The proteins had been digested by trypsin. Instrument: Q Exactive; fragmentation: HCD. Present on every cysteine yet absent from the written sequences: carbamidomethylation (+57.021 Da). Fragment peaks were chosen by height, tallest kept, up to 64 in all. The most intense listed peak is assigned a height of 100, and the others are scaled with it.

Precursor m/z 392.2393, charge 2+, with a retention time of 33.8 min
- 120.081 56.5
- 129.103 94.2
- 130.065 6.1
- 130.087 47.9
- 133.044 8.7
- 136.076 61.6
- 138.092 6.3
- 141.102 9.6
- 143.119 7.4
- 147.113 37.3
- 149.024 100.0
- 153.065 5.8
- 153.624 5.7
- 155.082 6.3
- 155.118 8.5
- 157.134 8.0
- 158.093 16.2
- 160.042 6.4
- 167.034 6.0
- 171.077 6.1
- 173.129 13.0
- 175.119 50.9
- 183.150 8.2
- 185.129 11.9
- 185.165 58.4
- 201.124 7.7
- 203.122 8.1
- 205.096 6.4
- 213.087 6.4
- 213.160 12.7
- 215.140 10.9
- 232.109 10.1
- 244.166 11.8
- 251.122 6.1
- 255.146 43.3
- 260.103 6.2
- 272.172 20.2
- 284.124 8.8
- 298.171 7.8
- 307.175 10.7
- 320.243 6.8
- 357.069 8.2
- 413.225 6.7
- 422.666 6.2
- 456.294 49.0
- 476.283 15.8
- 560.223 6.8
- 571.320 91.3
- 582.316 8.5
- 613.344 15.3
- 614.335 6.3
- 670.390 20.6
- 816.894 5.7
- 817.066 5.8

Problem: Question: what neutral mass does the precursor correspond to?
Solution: With 1.00728 as the proton mass, (m/z − 1.00728) × 2 = 782.464 Da.

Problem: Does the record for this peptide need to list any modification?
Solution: None to report.

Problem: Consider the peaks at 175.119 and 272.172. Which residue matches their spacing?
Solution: The spacing of 97.053 matches proline (P), whose residue mass is 97.053.

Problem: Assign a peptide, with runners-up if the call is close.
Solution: IVDAIPR - probable, 95%

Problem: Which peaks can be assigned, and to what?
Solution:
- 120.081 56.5 [n/a]
- 129.103 94.2 [n/a]
- 130.065 6.1 [n/a]
- 130.087 47.9 [n/a]
- 133.044 8.7 [n/a]
- 136.076 61.6 [n/a]
- 138.092 6.3 [n/a]
- 141.102 9.6 [n/a]
- 143.119 7.4 [n/a]
- 147.113 37.3 [n/a]
- 149.024 100.0 [n/a]
- 153.065 5.8 [n/a]
- 153.624 5.7 [n/a]
- 155.082 6.3 [n/a]
- 155.118 8.5 [n/a]
- 157.134 8.0 [n/a]
- 158.093 16.2 [y1-17]
- 160.042 6.4 [n/a]
- 167.034 6.0 [n/a]
- 171.077 6.1 [n/a]
- 173.129 13.0 [n/a]
- 175.119 50.9 [y1]
- 183.150 8.2 [n/a]
- 185.129 11.9 [n/a]
- 185.165 58.4 [a2]
- 201.124 7.7 [n/a]
- 203.122 8.1 [n/a]
- 205.096 6.4 [n/a]
- 213.087 6.4 [n/a]
- 213.160 12.7 [b2]
- 215.140 10.9 [n/a]
- 232.109 10.1 [n/a]
- 244.166 11.8 [n/a]
- 251.122 6.1 [n/a]
- 255.146 43.3 [y2-17]
- 260.103 6.2 [n/a]
- 272.172 20.2 [y2]
- 284.124 8.8 [n/a]
- 298.171 7.8 [n/a]
- 307.175 10.7 [n/a]
- 320.243 6.8 [n/a]
- 357.069 8.2 [n/a]
- 413.225 6.7 [n/a]
- 422.666 6.2 [n/a]
- 456.294 49.0 [y4]
- 476.283 15.8 [n/a]
- 560.223 6.8 [n/a]
- 571.320 91.3 [y5]
- 582.316 8.5 [n/a]
- 613.344 15.3 [n/a]
- 614.335 6.3 [n/a]
- 670.390 20.6 [y6]
- 816.894 5.7 [n/a]
- 817.066 5.8 [n/a]

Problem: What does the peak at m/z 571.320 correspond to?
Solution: The identity of the m/z 571.320 peak is y5: the last 5 residues (DAIPR), charge 1+.

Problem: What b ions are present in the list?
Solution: b2.

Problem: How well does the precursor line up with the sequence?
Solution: Taking 392.2398 as the calculated m/z, the error equals -1.3 ppm.